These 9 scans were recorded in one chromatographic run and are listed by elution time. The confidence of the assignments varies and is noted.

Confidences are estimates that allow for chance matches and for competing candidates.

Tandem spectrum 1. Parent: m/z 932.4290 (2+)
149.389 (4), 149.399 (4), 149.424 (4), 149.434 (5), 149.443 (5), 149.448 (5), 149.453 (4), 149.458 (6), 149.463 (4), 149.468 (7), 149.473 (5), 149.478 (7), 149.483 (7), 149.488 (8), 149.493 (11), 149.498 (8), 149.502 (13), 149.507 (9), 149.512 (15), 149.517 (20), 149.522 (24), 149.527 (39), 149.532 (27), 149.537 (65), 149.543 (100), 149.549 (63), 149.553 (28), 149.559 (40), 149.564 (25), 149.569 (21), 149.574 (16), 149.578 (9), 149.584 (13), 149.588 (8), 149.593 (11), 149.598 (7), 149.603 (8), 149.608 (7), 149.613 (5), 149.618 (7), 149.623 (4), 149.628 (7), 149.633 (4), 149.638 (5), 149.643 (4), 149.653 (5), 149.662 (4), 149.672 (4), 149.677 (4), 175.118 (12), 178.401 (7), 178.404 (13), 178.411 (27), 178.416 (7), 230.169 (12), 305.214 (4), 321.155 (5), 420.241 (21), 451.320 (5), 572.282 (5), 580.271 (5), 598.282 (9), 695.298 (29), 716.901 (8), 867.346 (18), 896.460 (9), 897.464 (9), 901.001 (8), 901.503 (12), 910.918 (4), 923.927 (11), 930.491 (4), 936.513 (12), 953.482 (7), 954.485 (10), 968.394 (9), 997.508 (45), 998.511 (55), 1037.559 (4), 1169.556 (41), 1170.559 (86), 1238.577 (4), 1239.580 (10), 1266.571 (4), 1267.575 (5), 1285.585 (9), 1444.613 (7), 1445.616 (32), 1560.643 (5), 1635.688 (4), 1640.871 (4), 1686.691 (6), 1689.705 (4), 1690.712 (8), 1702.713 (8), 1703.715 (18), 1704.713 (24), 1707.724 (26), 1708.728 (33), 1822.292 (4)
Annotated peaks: 175.12 -> y(1); 305.21 -> cleaved tag; 321.16 -> y(2)-NH3; 420.24 -> b(1); 572.28 -> y(4); 580.27 -> b(2); 695.30 -> b(3); 867.35 -> b(5); 896.46 -> y(7); 897.46 -> y(7) 13C; 968.39 -> b(6); 997.51 -> y(8); 998.51 -> y(8) 13C; 1169.56 -> y(10); 1266.57 -> y(11)-H2O; 1267.58 -> y(11)-H2O 13C; 1444.61 -> y(12)
Sequences that fit:
#1 [+304.2071]-DC[+57.0215]N[+0.9840]GDTPNLSFYR: very high

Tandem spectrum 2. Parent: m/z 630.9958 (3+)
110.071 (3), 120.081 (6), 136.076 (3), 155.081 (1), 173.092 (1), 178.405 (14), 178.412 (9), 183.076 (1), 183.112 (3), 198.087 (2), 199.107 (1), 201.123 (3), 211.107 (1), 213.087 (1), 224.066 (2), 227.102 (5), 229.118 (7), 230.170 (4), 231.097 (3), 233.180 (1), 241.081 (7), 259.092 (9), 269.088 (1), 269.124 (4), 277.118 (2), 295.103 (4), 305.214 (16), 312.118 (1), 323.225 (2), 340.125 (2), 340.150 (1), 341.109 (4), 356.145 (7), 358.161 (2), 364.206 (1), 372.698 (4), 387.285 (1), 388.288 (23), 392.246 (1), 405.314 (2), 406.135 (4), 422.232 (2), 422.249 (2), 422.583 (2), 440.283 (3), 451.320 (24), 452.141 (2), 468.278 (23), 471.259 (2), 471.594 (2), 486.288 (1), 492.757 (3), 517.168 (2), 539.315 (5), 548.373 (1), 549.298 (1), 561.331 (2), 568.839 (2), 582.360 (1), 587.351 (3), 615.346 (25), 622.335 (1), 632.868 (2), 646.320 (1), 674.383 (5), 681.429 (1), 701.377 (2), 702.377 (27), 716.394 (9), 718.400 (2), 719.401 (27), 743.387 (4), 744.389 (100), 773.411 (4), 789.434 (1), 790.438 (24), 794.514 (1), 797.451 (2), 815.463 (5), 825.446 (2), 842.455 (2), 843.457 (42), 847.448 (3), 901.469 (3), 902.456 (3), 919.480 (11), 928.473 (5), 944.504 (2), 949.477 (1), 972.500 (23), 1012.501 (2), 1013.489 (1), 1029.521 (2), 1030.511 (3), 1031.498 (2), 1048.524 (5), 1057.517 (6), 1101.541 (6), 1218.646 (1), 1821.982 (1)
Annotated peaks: 120.08 -> Imm-F; 136.08 -> Imm-Y; 201.12 -> int(EV-CO); 211.11 -> int(EV-H2O); 229.12 -> int(EV); 231.10 -> int(EE-CO); 241.08 -> int(EE-H2O); 259.09 -> int(EE); 269.09 -> int(D[-18.0106]GN); 277.12 -> int(FE); 305.21 -> cleaved tag; 340.13 -> int(AD[-18.0106]GN); 340.15 -> int(EVE-H2O); 358.16 -> int(EVE); 440.28 -> a(1); 451.32 -> y(1); 468.28 -> b(1); 587.35 -> a(2); 615.35 -> b(2); 702.38 -> y(4)-NH3; 716.39 -> a(3); 719.40 -> y(4); 744.39 -> b(3); 773.41 -> y(5)-NH3; 790.44 -> y(5); 815.46 -> a(4); 825.45 -> b(4)-H2O; 843.46 -> b(4); 901.47 -> y(6)-H2O; 902.46 -> y(6)-NH3; 919.48 -> y(6); 944.50 -> a(5); 972.50 -> b(5); 1030.51 -> y(7)-H2O; 1031.50 -> y(7)-NH3; 1048.52 -> y(7); 1101.54 -> b(6)
Sequences that fit:
#1 [+304.2071]-YFEVEEAD[-18.0106]GNK[+304.2071]: moderate

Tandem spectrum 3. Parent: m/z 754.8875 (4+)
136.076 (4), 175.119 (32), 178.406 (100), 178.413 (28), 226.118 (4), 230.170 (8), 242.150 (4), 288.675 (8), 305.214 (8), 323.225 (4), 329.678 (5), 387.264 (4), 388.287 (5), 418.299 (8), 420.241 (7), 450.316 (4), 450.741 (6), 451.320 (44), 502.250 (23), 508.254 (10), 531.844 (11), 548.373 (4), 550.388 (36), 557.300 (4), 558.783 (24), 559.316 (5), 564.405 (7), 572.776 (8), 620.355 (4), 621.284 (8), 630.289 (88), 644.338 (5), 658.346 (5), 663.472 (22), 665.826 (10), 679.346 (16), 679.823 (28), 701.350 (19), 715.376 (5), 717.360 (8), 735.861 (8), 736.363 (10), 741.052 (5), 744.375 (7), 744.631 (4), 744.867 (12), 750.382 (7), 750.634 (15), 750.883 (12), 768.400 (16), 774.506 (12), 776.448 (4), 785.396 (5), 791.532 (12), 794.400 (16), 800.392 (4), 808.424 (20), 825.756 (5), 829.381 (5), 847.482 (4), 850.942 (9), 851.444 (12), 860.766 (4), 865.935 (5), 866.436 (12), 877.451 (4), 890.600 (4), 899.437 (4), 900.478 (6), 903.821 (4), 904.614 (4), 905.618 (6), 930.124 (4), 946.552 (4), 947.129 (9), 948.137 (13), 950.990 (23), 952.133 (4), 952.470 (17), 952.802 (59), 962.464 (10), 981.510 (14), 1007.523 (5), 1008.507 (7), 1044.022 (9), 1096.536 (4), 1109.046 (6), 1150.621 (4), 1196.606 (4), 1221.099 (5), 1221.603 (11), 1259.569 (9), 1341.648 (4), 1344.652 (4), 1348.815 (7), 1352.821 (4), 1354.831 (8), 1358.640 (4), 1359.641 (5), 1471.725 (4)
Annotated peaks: 175.12 -> y(1); 288.68 -> b(2)(2+); 305.21 -> cleaved tag; 420.24 -> b(1); 558.78 -> b(7)(2+); 559.32 -> b(2)-NH3; 701.35 -> b(10)(2+); 715.38 -> y(13)(2+); 735.86 -> b(11)-H2O(2+); 736.36 -> b(11)-H2O(2+) 13C; 744.87 -> b(11)(2+); 750.38 -> precursor-H2O(4+); 750.63 -> precursor-NH3(4+); 750.88 -> precursor-NH3(4+) 13C; 768.40 -> y(7); 785.40 -> b(12)-H2O(2+); 794.40 -> b(12)(2+); 808.42 -> y(15)(2+); 850.94 -> b(13)(2+); 851.44 -> b(13)(2+) 13C; 865.94 -> y(16)(2+); 866.44 -> y(24)(3+); 900.48 -> b(14)(2+); 950.99 -> y(18)(2+); 981.51 -> y(9); 1008.51 -> y(19)(2+); 1044.02 -> y(20)(2+); 1221.10 -> y(23)(2+); 1221.60 -> y(23)(2+) 13C
Sequences that fit:
#1 [+304.2071]-DRPQEADGIDSVIVVDNVPQVGPDR and a sodium ion in place of a proton (+21.982 Da), position not fixed by the fragments: high

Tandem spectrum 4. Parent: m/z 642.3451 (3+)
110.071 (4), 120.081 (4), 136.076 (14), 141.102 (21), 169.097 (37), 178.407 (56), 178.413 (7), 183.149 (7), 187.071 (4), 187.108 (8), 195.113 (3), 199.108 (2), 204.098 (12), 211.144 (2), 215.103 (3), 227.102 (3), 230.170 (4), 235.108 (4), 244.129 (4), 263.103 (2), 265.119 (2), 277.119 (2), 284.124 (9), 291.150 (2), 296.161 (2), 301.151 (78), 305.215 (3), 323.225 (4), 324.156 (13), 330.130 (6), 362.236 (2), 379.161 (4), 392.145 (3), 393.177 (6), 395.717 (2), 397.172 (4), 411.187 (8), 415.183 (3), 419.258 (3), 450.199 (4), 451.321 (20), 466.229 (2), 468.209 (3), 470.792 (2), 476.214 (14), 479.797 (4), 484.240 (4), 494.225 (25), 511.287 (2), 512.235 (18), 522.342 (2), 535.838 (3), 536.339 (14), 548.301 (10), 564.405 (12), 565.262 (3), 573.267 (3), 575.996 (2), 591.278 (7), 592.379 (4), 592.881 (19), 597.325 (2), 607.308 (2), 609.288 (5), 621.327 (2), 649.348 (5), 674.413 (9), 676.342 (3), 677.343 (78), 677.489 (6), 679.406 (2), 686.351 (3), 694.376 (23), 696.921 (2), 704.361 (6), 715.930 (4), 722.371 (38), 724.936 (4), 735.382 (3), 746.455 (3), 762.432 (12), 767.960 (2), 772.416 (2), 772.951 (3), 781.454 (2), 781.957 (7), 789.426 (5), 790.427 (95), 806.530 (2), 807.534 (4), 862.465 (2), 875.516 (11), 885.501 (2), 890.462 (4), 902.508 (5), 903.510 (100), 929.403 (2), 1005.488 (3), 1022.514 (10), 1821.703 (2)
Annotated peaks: 141.10 -> int(PA-CO); 169.10 -> int(PA); 183.15 -> int(LP-CO); 187.07 -> y(2)-NH3; 195.11 -> int(PP); 199.11 -> int(TP); 204.10 -> y(2); 211.14 -> int(LP); 227.10 -> int(PE); 284.12 -> y(3)-NH3; 301.15 -> y(3); 305.22 -> cleaved tag; 324.16 -> int(PPE); 362.24 -> b(1); 411.19 -> int(PPES); 415.18 -> int(PEST); 419.26 -> b(2); 511.29 -> y(5); 512.24 -> int(PPEST); 548.30 -> b(3); 609.29 -> int(PPESTP); 649.35 -> a(4); 677.34 -> b(4); 762.43 -> a(5); 772.42 -> b(5)-H2O; 790.43 -> b(5); 875.52 -> a(6); 885.50 -> b(6)-H2O; 903.51 -> b(6); 1005.49 -> y(10)-NH3; 1022.51 -> y(10)
Sequences that fit:
#1 [+304.2071]-GGEELLPPESTPIPAN: very high

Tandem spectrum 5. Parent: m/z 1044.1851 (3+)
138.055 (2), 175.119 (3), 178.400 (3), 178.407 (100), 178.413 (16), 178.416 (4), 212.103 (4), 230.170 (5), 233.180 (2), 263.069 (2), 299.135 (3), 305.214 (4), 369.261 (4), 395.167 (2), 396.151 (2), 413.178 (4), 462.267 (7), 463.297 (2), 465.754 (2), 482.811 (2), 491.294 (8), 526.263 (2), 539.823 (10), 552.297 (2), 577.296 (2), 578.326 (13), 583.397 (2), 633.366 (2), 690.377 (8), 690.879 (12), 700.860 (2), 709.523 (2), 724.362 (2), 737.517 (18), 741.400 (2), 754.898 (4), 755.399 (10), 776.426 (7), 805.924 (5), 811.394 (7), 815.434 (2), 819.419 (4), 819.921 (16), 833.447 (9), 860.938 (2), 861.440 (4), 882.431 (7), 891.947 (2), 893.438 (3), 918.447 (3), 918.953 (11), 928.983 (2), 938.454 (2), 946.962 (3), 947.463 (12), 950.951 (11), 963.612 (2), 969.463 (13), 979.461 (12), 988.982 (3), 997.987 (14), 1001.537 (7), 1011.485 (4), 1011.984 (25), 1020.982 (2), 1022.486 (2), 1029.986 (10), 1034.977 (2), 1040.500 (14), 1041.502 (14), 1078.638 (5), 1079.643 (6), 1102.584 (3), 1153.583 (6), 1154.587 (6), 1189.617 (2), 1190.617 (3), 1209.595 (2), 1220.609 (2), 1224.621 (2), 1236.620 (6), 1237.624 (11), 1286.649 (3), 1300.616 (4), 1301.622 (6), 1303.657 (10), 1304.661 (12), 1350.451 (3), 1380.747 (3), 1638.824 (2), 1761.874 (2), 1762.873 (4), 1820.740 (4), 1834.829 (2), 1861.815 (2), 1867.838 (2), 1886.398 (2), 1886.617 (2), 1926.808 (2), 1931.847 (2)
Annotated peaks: 175.12 -> y(1); 299.14 -> int(SNP); 305.21 -> cleaved tag; 413.18 -> int(SNPN); 462.27 -> y(4); 463.30 -> a(1); 491.29 -> b(1); 526.26 -> int(PNSNI); 577.30 -> y(5); 578.33 -> b(2); 724.36 -> y(6); 776.43 -> b(4); 811.39 -> y(7); 815.43 -> b(5)-H2O; 833.45 -> b(5); 882.43 -> y(8); 969.46 -> y(9); 1001.54 -> b(7); 1022.49 -> y(10)-H2O; 1040.50 -> y(10); 1041.50 -> y(10) 13C; 1102.58 -> b(8); 1153.58 -> y(11); 1154.59 -> y(11) 13C; 1189.62 -> b(9); 1190.62 -> b(9) 13C; 1236.62 -> y(12)-CH4SO; 1237.62 -> y(12)-CH4SO 13C; 1300.62 -> y(12); 1301.62 -> y(12) 13C; 1303.66 -> b(10); 1304.66 -> b(10) 13C; 1761.87 -> y(17)-CH4SO; 1762.87 -> y(17)-CH4SO 13C
Sequences that fit:
#1 [+304.2071]-WSPTGPATSNPNSNIM[+15.9949]LASASFDSTVR picked at isotope +2: very high

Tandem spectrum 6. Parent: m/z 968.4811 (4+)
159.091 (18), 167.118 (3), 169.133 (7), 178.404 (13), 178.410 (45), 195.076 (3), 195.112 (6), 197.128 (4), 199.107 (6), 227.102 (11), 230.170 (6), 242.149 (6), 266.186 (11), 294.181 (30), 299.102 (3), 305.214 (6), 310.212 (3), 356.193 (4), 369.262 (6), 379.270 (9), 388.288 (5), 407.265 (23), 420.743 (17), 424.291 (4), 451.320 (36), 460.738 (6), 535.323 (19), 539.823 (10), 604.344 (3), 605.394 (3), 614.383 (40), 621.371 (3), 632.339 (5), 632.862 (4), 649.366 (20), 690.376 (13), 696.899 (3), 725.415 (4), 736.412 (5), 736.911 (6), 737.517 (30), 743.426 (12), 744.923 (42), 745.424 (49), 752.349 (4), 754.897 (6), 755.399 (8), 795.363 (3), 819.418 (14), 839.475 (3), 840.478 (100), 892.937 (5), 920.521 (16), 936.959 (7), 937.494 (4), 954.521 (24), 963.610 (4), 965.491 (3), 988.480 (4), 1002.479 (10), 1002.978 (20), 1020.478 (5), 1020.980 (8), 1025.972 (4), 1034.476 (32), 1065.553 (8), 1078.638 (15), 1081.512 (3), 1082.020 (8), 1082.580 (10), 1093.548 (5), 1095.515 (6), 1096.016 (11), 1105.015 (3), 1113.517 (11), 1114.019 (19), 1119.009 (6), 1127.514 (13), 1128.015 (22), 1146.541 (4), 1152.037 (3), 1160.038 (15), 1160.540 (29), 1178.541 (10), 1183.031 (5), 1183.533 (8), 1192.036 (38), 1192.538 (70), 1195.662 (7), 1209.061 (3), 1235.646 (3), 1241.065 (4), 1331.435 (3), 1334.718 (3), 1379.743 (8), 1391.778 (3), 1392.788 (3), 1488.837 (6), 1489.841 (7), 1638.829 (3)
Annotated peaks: 159.09 -> Imm-W; 167.12 -> int(PP-CO); 169.13 -> int(PV-CO); 195.11 -> int(PP); 197.13 -> int(PV); 199.11 -> int(PE-CO); 227.10 -> int(PE); 242.15 -> int(IQ); 294.18 -> int(PPV); 305.21 -> cleaved tag; 310.21 -> int(PVI); 356.19 -> int(IQN); 369.26 -> b(1)(2+); 407.27 -> int(PPVI); 420.74 -> y(4)(2+); 451.32 -> y(1); 535.32 -> int(PPVIQ); 539.82 -> b(4)(2+); 614.38 -> y(2); 632.86 -> b(5)(2+); 649.37 -> int(PPVIQN); 690.38 -> b(6)(2+); 725.42 -> y(3)-H2O; 736.41 -> y(10)-NH3(2+); 736.91 -> y(10)-NH3(2+) 13C; 737.52 -> b(1); 743.43 -> y(3); 744.92 -> y(10)(2+); 745.42 -> y(10)(2+) 13C; 754.90 -> b(7)(2+); 755.40 -> b(7)(2+) 13C; 819.42 -> b(8)(2+); 840.48 -> y(4); 892.94 -> b(9)(2+); 937.49 -> y(5)-NH3; 954.52 -> y(5); 963.61 -> b(3); 1025.97 -> b(12)-NH3(2+); 1034.48 -> b(12)(2+); 1065.55 -> y(6)-NH3; 1078.64 -> b(4); 1082.58 -> y(6); 1119.01 -> b(13)-NH3(2+); 1127.51 -> b(13)(2+); 1128.02 -> b(13)(2+) 13C; 1183.03 -> b(14)-H2O(2+); 1183.53 -> b(14)-NH3(2+); 1192.04 -> b(14)(2+); 1192.54 -> b(14)(2+) 13C; 1195.66 -> y(7); 1379.74 -> b(6); 1391.78 -> y(9); 1392.79 -> y(9) 13C; 1488.84 -> y(10); 1489.84 -> y(10) 13C
Sequences that fit:
#1 [+304.2071]-K[+304.2071]PEDWDEEM[+15.9949]D[-18.0106]GEWEPPVIQNPEYK[+304.2071]: low
#2 [+304.2071]-K[+304.2071]PEDWDEEM[+15.9949]DGE[-18.0106]WEPPVIQNPEYK[+304.2071]: very low
Same sequence; the site is what is uncertain.

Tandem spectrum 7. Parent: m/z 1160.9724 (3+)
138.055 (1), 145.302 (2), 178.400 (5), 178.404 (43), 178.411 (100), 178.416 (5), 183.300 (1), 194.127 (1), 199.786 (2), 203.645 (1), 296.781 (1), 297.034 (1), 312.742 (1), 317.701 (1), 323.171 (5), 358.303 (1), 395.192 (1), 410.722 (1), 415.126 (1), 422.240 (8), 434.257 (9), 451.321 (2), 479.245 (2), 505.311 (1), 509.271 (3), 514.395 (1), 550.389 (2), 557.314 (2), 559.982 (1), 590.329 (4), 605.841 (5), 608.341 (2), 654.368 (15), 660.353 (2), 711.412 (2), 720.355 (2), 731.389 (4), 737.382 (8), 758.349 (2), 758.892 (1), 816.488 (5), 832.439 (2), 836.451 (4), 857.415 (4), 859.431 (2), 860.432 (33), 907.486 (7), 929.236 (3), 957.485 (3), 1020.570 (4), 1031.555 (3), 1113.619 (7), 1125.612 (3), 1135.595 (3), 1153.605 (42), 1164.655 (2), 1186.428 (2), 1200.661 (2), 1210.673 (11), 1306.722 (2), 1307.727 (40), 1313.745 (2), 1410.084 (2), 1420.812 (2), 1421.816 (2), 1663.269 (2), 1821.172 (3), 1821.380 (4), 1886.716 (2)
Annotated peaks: 323.17 -> int(PPQ); 395.19 -> int(AEPP); 422.24 -> int(VPPQ); 434.26 -> b(1); 451.32 -> y(1); 509.27 -> int(PPQVS); 550.39 -> y(2); 557.31 -> y(7)(2+); 605.84 -> y(8)(2+); 608.34 -> int(PPQVSV); 654.37 -> y(9)(2+); 660.35 -> b(3); 731.39 -> b(4); 816.49 -> y(4); 832.44 -> a(5); 860.43 -> b(5); 957.49 -> b(6); 1113.62 -> y(7); 1125.61 -> a(8); 1135.60 -> b(8)-H2O; 1153.61 -> b(8); 1210.67 -> y(8); 1307.73 -> y(9); 1420.81 -> y(10); 1421.82 -> y(10) 13C
Sequences that fit:
#1 [+304.2071]-EPEAEPPVPPQVSVEVALPPPAEHEVK[+304.2071] picked at isotope +1: very high

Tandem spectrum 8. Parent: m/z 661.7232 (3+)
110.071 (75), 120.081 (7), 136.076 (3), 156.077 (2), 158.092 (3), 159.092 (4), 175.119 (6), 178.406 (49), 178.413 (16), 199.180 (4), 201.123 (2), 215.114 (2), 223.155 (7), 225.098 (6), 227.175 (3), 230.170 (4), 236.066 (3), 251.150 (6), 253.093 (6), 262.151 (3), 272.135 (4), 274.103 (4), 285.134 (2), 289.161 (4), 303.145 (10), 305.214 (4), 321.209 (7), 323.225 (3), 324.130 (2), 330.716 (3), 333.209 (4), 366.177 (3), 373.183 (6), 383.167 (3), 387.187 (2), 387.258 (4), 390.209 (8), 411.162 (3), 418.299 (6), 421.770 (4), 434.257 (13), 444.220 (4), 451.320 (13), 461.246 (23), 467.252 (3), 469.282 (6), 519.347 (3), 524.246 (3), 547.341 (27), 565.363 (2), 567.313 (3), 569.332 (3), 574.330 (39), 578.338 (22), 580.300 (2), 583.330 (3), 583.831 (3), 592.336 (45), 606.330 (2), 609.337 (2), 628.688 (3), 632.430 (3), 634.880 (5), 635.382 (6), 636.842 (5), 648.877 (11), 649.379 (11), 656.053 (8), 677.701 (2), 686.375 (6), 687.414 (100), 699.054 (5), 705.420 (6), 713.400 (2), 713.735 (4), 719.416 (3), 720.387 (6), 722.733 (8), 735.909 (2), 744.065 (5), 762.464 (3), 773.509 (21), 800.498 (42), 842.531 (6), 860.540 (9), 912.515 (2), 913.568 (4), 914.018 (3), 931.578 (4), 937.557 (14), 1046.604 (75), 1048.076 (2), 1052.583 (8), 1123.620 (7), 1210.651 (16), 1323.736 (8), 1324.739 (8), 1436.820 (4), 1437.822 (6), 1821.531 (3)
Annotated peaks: 110.07 -> Imm-H; 158.09 -> y(1)-NH3; 175.12 -> y(1); 199.18 -> int(IL-CO); 201.12 -> int(LS); 215.11 -> y(2)-NH3; 223.16 -> int(HI-CO); 225.10 -> int(DH-CO); 227.18 -> int(IL); 251.15 -> int(HI); 253.09 -> int(DH); 272.14 -> y(3)-NH3; 274.10 -> int(SAD); 289.16 -> y(3); 305.21 -> cleaved tag; 324.13 -> int(ADH); 366.18 -> int(DHI); 373.18 -> y(4)-NH3; 387.19 -> int(LSAD); 390.21 -> y(4); 411.16 -> int(SADH); 434.26 -> b(1); 444.22 -> y(5)-NH3; 461.25 -> y(5); 469.28 -> y(9)(2+); 519.35 -> a(2); 547.34 -> b(2); 574.33 -> y(6); 583.33 -> b(8)-H2O(2+); 583.83 -> b(8)-H2O(2+) 13C; 592.34 -> b(8)(2+); 632.43 -> a(3); 648.88 -> b(9)(2+); 649.38 -> b(9)(2+) 13C; 656.05 -> precursor-NH3(3+); 687.41 -> y(7); 705.42 -> b(10)(2+); 773.51 -> b(4); 800.50 -> y(8); 842.53 -> b(5)-H2O; 860.54 -> b(5); 913.57 -> b(6)-H2O; 931.58 -> b(6); 937.56 -> y(9); 1046.60 -> b(7); 1052.58 -> y(10); 1123.62 -> y(11); 1210.65 -> y(12); 1323.74 -> y(13); 1324.74 -> y(13) 13C; 1436.82 -> y(14); 1437.82 -> y(14) 13C
Sequences that fit:
#1 [+304.2071]-EILLSADHIIIATGGR: very high

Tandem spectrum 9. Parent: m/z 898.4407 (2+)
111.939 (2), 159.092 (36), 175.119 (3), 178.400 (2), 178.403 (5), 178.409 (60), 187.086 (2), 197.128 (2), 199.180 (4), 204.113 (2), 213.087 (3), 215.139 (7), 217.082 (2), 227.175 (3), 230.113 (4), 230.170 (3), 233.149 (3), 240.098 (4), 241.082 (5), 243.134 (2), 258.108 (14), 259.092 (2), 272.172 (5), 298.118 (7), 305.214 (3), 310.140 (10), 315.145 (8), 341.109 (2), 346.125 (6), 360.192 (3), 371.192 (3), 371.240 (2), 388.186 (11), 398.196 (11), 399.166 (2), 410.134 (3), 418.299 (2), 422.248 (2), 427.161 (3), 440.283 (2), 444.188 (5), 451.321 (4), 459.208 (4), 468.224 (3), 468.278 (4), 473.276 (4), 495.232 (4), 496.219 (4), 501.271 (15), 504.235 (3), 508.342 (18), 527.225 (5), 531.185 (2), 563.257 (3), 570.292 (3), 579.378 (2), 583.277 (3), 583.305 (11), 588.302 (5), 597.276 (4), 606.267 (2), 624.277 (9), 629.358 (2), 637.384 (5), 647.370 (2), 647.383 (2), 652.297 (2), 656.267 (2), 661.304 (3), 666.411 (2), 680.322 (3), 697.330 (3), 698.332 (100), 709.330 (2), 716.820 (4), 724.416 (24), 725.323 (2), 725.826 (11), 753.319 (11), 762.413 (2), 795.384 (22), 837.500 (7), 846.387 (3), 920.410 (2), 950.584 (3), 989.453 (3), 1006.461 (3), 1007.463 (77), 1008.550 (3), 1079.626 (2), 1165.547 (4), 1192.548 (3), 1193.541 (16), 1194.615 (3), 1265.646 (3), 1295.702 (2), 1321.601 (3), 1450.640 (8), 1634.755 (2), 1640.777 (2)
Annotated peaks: 159.09 -> Imm-W; 199.18 -> int(IL-CO); 213.09 -> int(DP); 215.14 -> y(2)-H2O; 227.18 -> int(IL); 230.11 -> int(QE-CO); 233.15 -> y(2); 240.10 -> int(QE-H2O); 243.13 -> int(EI); 258.11 -> int(QE); 305.21 -> cleaved tag; 310.14 -> int(DPP); 315.15 -> int(WQ); 371.19 -> int(QEI); 399.17 -> int(PDW); 440.28 -> a(1); 444.19 -> int(WQE); 468.28 -> b(1); 496.22 -> int(PPDW); 527.23 -> int(PDWQ); 583.31 -> b(2); 624.28 -> int(PPDWQ); 656.27 -> int(PDWQE); 680.32 -> b(3)-H2O; 698.33 -> b(3); 753.32 -> int(PPDWQE); 795.38 -> b(4); 989.45 -> b(6)-H2O; 1007.46 -> b(6); 1165.55 -> a(7); 1193.54 -> b(7); 1321.60 -> b(8); 1450.64 -> b(9)
Sequences that fit:
#1 [+304.2071]-YDDPPDWQEILT: very high

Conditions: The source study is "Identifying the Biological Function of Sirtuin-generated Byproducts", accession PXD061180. Species of origin: Homo sapiens. HCT116 NP-40 lysates treated 30 min with 1 mM metabolite or water, heated 48-58 °C, soluble fraction pooled, SP3 trypsin/LysC digestion, TMTpro labelling, basic RP fractionation (12 fractions), nanoLC-MS/MS on Orbitrap Fusion Lumos, HCD MS2. Conditions of this sample: strain: HCT116; material: cell lysate; extract: soluble fraction after 48-58 °C heat gradient; multiplexed treatments: water control, O-acetyl-ADP-ribose, ADP-ribose, nicotinamide, NAD, AMP (1 mM each). Protein cleavage by trypsin. Peptides were fragmented with HCD and the spectra were recorded on Orbitrap Fusion Lumos.